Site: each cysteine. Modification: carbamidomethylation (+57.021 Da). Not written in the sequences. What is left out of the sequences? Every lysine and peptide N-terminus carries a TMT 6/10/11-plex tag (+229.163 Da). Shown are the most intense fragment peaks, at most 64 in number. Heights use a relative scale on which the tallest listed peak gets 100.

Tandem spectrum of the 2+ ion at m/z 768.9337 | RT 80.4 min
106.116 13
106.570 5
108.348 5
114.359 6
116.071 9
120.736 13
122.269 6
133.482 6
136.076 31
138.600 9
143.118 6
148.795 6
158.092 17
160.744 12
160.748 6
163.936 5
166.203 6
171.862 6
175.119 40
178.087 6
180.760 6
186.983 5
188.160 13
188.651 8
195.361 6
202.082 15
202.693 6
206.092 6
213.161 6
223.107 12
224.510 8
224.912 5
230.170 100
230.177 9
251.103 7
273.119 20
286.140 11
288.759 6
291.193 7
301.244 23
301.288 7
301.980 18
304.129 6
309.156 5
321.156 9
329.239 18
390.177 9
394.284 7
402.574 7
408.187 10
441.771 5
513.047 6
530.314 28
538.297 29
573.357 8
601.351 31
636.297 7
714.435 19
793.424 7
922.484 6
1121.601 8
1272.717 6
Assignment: VSNAIIGDLSYR (very high)
Molecular formula: C65[13C]4H114N17[15N]O21; Precursor mass error: +1.2 ppm; Matched intensity: 55%; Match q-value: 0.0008; Taxon: Drosophila melanogaster
Fragment assignments:
106.116 13 ?
106.570 5 ?
108.348 5 ?
114.359 6 ?
116.071 9 ?
120.736 13 ?
122.269 6 ?
133.482 6 ?
136.076 31 imm Y
138.600 9 ?
143.118 6 ?
148.795 6 ?
158.092 17 y1-NH3
160.744 12 ?
160.748 6 ?
163.936 5 ?
166.203 6 ?
171.862 6 ?
175.119 40 y1
178.087 6 ?
180.760 6 ?
186.983 5 ?
188.160 13 ?
188.651 8 ?
195.361 6 ?
202.082 15 ?
202.693 6 ?
206.092 6 ?
213.161 6 ?
223.107 12 ?
224.510 8 ?
224.912 5 ?
230.170 100 cleaved tag
230.177 9 ?
251.103 7 ?
273.119 20 internal SNA
286.140 11 internal IGD
288.759 6 ?
291.193 7 ?
301.244 23 a1
301.288 7 ?
301.980 18 ?
304.129 6 ?
309.156 5 ?
321.156 9 y2-NH3
329.239 18 b1
390.177 9 ?
394.284 7 ?
402.574 7 ?
408.187 10 y3-NH3
441.771 5 ?
513.047 6 ?
530.314 28 b3
538.297 29 y4
573.357 8 a4
601.351 31 b4
636.297 7 y5-NH3
714.435 19 b5
793.424 7 ?
922.484 6 ?
1121.601 8 y10
1272.717 6 ?

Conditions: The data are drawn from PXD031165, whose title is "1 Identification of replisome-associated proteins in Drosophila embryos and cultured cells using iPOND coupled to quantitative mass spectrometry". Taxon: Drosophila melanogaster. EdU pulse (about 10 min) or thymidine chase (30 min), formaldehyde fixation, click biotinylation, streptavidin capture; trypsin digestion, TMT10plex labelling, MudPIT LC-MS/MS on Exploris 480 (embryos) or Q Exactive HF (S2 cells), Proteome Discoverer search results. Experimental condition: material: whole embryos; time: 3-5 h after egg laying (post-MZT); extract: iPOND streptavidin pull-down of EdU-labelled nascent chromatin; multiplexed conditions: EdU pulse and thymidine chase replicates. Proteins were digested with trypsin. Precursor fragmentation: HCD.